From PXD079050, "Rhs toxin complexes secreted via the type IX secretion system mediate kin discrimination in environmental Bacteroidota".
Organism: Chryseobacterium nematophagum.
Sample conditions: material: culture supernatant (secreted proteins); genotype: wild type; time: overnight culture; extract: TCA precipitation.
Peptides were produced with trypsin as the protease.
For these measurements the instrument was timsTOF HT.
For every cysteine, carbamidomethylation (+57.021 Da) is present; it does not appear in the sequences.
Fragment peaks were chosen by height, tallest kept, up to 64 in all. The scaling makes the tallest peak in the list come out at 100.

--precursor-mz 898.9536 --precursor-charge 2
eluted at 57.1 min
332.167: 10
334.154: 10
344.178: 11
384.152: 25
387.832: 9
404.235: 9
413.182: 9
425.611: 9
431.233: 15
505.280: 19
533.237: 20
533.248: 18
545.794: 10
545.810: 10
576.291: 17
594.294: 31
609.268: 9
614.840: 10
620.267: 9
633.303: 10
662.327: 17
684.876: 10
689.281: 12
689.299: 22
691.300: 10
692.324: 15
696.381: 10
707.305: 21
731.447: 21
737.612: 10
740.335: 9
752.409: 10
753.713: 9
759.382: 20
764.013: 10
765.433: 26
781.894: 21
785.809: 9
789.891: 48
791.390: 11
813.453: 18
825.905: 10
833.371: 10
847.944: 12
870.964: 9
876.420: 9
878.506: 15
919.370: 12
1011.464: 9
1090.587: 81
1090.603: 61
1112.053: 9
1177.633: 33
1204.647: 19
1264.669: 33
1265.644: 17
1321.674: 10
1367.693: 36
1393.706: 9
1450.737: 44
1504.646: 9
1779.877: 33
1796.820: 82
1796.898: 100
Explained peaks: 505.280 is y4; 731.447 is y6 +LI; 878.506 is y7 +F; 1090.603 is y9 +PD; 545.794 is y9^2+; 1177.633 is y10 +S; 1264.669 is y11 +S; 1393.706 is y12 +E; 1450.737 is y13 +G; 789.891 is y14^2+ +Q; 533.237 is b5; 620.267 is b6 +S; 707.305 is b7 +S; 919.370 is b9 +PD; 689.281 is b7-H2O; 1796.898 is prec
Peptide: FAQGESSPDFLINIMK - confident
Molecular formula: C81H125N19O25S
Monoisotopic mass: 1795.8815 Da
Precursor mass error: +6.2 ppm
Bond coverage: 9 of 15
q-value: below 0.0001
Protein match: DUF255 domain-containing protein (D1632_07470, A0A3M7L9K7)
Order taken from the database: F1-A2, P8-D9, N13-K16